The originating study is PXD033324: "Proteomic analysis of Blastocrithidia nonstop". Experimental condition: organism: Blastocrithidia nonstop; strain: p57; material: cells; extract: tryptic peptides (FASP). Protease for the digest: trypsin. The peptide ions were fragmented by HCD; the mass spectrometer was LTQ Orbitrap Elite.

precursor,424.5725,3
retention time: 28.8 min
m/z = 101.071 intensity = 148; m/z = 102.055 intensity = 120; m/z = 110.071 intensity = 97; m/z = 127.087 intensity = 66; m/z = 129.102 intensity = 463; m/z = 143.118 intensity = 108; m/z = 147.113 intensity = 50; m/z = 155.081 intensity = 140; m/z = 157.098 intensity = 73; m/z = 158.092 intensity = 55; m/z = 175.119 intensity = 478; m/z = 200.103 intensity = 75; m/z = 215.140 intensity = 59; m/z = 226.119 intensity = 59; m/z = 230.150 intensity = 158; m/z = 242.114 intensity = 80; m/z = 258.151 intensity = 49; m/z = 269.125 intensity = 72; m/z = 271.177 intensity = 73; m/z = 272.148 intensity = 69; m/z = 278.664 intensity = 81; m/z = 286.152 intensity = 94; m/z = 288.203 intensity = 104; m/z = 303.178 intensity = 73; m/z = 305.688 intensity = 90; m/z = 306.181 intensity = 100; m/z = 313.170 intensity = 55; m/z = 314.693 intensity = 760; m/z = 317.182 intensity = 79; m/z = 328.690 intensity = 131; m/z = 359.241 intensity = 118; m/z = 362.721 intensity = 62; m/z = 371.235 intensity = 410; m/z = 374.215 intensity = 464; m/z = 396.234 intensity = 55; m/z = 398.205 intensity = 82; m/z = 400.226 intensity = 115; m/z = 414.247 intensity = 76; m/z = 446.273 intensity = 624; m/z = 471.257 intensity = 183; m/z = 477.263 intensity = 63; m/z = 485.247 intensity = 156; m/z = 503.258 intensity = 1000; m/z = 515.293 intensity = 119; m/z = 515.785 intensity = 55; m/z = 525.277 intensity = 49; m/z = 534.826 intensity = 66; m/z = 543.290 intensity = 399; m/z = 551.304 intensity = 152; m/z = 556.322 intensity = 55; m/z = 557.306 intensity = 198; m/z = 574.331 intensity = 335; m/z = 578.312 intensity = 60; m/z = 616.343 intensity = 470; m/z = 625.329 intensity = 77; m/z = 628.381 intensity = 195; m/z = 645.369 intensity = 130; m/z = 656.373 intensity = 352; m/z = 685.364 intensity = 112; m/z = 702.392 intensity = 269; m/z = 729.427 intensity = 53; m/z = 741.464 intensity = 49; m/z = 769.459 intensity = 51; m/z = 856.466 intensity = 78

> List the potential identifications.
RKEELLEAQR
ID confidence: firm, 99%
Next best: none close

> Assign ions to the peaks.
y1 at 175.119, y2 at 303.178, y3 at 374.215, y4 at 503.258, y5 at 616.343, y6 at 729.427, b3 at 414.247, b4 at 543.290, b4(2+) at 272.148, b5 at 656.373, b5(2+) at 328.690, b6 at 769.459, y1-17 at 158.092, y2-17 at 286.152, y4-18 at 485.247, b3-18 at 396.234, b4-18 at 525.277, a4 at 515.293, a5 at 628.381, a6 at 741.464, Imm-Q at 101.071, Imm-E at 102.055